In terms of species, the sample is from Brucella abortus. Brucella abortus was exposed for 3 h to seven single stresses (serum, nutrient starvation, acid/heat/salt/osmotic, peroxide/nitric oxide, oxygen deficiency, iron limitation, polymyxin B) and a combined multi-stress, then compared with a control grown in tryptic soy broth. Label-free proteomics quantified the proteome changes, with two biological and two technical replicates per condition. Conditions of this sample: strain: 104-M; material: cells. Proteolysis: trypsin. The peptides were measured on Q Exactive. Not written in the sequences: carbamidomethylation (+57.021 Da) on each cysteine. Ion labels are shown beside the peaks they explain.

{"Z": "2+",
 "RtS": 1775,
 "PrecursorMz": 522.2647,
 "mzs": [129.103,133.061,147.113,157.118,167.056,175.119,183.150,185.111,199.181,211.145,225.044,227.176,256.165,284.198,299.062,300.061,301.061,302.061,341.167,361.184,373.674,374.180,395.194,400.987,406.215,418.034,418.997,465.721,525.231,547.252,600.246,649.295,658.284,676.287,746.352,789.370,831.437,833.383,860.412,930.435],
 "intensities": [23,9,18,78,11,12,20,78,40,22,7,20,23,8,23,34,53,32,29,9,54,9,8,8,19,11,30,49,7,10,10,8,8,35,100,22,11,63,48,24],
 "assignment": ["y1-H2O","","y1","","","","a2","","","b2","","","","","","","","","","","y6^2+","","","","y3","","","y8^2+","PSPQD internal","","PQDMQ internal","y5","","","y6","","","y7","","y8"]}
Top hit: LPSPQDMQK, probability 99%
Modified residues: none; Molecular formula: C44H74N12O15S; Theoretical neutral mass: 1042.5117 Da; Precursor mass error: +3.0 ppm; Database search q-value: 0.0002; Protein: Phenazine biosynthesis protein, PhzF family (BruAb1_0110, Q57FQ8); Observed mass: 1042.515 Da